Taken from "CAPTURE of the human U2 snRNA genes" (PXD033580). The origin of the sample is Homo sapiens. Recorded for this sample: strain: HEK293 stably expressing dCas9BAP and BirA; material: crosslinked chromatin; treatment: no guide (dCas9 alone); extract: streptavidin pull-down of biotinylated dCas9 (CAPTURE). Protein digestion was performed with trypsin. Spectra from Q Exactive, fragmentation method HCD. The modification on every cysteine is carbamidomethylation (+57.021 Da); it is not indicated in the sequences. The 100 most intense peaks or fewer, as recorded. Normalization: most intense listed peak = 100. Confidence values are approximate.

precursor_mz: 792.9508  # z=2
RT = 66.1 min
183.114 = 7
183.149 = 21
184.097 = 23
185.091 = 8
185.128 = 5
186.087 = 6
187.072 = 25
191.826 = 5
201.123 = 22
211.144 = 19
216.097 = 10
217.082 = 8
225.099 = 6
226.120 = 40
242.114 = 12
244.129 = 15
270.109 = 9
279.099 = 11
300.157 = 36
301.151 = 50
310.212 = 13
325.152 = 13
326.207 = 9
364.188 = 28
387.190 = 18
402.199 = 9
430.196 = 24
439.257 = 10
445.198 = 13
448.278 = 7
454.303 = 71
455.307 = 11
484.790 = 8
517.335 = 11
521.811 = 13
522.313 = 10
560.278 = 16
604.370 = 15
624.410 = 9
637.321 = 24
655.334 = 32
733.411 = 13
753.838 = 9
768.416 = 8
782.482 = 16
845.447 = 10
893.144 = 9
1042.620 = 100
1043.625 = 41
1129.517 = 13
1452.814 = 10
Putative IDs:
* [Carbamyl]-SLGEIPIVESEIKK (probable)
Modified residues: carbamylation on the N-terminus; Elemental formula: C70H121N17O24; Monoisotopic mass: 1583.8770 Da; Precursor error: +6.3 ppm; Cleavages seen: 7 of 13; Taxon: Homo sapiens
Peaks accounted for: {"226.120": "b2-H2O", "244.129": "b2", "300.157": "int. LGE", "301.151": "b3", "310.212": "int. PIV", "402.199": "a4", "430.196": "b4", "439.257": "int. PIVE", "517.335": "y4", "521.811": "y9²⁺", "522.313": "y9²⁺ 13C", "604.370": "y5", "655.334": "int. PIVESE", "733.411": "y6", "1042.620": "y9", "1043.625": "y9 13C"}